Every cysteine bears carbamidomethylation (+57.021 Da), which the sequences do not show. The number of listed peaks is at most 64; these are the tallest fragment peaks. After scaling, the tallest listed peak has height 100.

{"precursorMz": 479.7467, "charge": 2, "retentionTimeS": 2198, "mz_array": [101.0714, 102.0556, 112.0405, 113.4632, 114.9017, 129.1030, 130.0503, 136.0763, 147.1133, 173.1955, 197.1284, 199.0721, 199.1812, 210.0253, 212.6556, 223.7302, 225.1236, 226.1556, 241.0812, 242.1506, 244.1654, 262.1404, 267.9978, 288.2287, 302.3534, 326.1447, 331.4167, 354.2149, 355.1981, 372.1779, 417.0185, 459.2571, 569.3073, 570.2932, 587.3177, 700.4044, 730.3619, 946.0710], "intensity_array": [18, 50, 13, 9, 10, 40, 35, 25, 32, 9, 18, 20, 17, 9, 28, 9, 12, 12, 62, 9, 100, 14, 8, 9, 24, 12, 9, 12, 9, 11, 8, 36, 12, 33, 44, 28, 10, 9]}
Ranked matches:
1. (ac)-SELQSQPK, 0.99
Elemental formula: C40H67N11O16
Precursor error: +2.2 ppm
Bonds covered: 6 of 7
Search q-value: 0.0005
Precursor neutral mass: 957.479 Da
Labelled peaks: 147.1133: y1, 244.1654: y2, 459.2571: y4, 587.3177: y5, 700.4044: y6, 130.0503: b1, 372.1779: b3, 129.1030: y1-18, 226.1556: y2-18, 354.2149: y3-18, 355.1981: y3-17, 569.3073: y5-18, 570.2932: y5-17, 241.0812: b2-18, 102.0556: a1, 242.1506: internal LQ, 101.0714: imm. Q

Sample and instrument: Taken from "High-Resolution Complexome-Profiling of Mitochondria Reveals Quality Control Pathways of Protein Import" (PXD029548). The sample analysed here came from Saccharomyces cerevisiae. Sample details: material: isolated mitochondria; extract: digitonin-solubilised protein complexes, blue native gel slice; fraction: gel slice 113. The proteins underwent trypsin digestion. The instrument was Orbitrap Exploris 480.